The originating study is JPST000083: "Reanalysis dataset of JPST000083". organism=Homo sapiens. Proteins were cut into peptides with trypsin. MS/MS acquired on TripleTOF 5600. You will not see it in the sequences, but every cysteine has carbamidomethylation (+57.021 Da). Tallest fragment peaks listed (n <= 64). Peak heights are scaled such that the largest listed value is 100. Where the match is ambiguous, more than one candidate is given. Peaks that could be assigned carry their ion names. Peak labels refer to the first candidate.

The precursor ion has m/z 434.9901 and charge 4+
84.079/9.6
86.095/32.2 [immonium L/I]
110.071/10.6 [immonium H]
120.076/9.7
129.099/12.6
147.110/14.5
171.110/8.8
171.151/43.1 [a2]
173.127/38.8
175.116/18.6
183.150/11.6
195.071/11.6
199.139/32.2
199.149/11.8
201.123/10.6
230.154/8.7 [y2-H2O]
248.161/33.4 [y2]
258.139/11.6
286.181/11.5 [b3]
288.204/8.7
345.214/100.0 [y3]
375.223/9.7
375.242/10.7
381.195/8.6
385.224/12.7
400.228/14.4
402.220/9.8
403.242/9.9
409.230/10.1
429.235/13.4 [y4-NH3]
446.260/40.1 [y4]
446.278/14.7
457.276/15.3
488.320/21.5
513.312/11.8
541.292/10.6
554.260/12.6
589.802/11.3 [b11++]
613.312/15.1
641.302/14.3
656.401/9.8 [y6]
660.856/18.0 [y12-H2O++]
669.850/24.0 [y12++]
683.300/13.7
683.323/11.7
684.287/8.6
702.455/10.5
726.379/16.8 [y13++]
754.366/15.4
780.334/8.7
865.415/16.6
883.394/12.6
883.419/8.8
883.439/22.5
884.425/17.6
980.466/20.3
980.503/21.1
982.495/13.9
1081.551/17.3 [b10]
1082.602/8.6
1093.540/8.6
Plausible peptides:
1. VVSISSEHLEPITPTK, probability 90%
Modified residues: none
Error: -2.5 ppm
Backbone bonds with an ion: 7 of 15
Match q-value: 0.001
Organism: Homo sapiens
Order not fixed by the main ion series: V1-S3, S5-E10, T15-K16